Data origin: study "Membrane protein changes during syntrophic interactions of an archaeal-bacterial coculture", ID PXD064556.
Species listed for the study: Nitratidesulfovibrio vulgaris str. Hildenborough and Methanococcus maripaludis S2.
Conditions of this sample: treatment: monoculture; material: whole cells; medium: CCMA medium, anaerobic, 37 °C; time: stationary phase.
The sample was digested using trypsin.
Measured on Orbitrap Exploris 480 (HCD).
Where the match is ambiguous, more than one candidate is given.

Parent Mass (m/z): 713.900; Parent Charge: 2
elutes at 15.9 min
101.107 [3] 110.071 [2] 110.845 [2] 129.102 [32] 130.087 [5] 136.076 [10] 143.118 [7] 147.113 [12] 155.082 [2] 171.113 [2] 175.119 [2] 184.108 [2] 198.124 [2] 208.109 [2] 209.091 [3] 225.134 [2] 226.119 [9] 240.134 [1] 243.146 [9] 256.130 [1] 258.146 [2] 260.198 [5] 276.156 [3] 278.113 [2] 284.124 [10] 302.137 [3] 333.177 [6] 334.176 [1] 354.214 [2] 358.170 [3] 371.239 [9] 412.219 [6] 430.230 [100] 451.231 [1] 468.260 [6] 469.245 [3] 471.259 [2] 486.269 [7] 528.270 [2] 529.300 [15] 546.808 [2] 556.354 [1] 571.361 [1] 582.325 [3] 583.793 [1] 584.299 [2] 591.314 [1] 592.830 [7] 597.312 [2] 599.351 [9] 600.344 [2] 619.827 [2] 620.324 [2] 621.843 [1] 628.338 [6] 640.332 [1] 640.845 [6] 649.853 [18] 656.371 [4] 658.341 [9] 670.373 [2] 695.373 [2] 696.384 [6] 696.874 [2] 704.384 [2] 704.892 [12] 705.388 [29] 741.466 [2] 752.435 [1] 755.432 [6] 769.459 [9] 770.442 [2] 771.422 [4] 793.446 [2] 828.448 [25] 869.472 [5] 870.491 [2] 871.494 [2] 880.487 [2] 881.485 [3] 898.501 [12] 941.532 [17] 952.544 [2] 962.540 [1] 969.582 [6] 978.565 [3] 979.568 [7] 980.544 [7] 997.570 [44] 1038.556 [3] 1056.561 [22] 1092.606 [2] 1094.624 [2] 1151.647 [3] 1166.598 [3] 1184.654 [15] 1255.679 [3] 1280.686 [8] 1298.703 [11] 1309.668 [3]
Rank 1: KNKDLGIEVPGEK
Assignment confidence: 99%
Runners-up: none
Mods: none
Elemental formula: C62H107N17O21
Share of listed intensity explained: 82%
Backbone bonds with an ion: 12 of 12
Order not shown by the fragments: none
Assigned peaks: y4 at 430.230; b9 at 997.570; y1-H2O at 129.102; prec-NH3 2+ at 705.388; y8 at 828.448; y10 at 1056.561; y12 2+ at 649.853; y9 at 941.532; y5 at 529.300; y11 at 1184.654; b8 at 898.501; prec-H2O 2+ at 704.892; y1 at 147.113; y12 at 1298.703; int PGE at 284.124; b2 at 243.146; y6 at 658.341; b5 at 599.351; b3 at 371.239; b7 at 769.459; b2-NH3 at 226.119; b12 at 1280.686; int LG-CO at 143.118; b4 at 486.269; b9-H2O at 979.568; y11 2+ at 592.830; b9-NH3 at 980.544; b12 2+ at 640.845; y3 at 333.177; b4-H2O at 468.260; y4-H2O at 412.219; y1-NH3 at 130.087; y7 at 771.422; b6 at 656.371; y2 at 276.156; int NKD at 358.170; a1 at 101.107; b5-NH3 at 582.325; b4-NH3 at 469.245; y10-H2O at 1038.556; b11 at 1151.647; int NKDL at 471.259; b8-H2O at 880.487; b2-H2O at 225.134; b3-NH3 at 354.214; b10 at 1094.624; y2-H2O at 258.146; int LG at 171.113; a7 at 741.466; int PG at 155.082; b7-NH3 at 752.435; a5 at 571.361; y6-H2O at 640.332